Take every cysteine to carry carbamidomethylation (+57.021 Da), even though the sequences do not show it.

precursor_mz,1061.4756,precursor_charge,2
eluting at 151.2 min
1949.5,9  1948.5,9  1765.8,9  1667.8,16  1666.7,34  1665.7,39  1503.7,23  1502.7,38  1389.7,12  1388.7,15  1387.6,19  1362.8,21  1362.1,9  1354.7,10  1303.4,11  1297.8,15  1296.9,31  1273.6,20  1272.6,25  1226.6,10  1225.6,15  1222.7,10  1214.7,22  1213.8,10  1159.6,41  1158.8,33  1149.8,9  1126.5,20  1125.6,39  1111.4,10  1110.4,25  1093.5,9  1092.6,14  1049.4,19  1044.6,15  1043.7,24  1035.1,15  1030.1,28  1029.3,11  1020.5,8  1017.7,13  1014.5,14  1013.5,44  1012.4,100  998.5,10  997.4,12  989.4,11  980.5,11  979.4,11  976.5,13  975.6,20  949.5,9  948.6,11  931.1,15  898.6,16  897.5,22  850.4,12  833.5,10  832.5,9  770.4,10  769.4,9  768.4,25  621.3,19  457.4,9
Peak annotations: b5 (457.4); y5 (621.3); y6 (768.4); y6 13C (769.4); b8-H2O (832.5); y13²⁺ or b8-NH3 (833.5); b8 (850.4); y7 (897.5); y7 13C (898.6); y16²⁺ (975.6); b9-H2O (979.4); b9 (997.4); b9 13C (998.5); y8 (1012.4); y8 13C (1013.5); b10-H2O (1092.6); b10 (1110.4); b10 13C (1111.4); y9 (1125.6); y9 13C (1126.5); b11 (1225.6); b11 13C (1226.6); y10 (1272.6); y10 13C (1273.6); b12 (1354.7); y11 (1387.6); y11 13C (1388.7); y12 (1502.7); y12 13C (1503.7); y13 (1665.7); y13 13C (1666.7)
Best match: ATGQVYDDFIDEFM[Oxidation]EAVR - 99%
PTMs: oxidation on M14 | Monoisotopic mass: 2120.9361 Da | Precursor error: +0.3 ppm | Observed mass: 2120.937 Da | Stretches of unproven order: A1-T2, G3-V5, M14-R18

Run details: Sample species: Magallana gigas. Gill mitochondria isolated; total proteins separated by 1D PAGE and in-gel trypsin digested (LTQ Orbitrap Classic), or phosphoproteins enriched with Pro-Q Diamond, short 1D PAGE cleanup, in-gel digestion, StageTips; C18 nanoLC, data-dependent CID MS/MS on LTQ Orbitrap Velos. Sample conditions: material: gill mitochondria; extract: phosphoprotein-enriched mitochondrial proteins. Digestion protease: trypsin. Dissociation method: CID. Expect fragment mass errors of up to 0.5 m/z.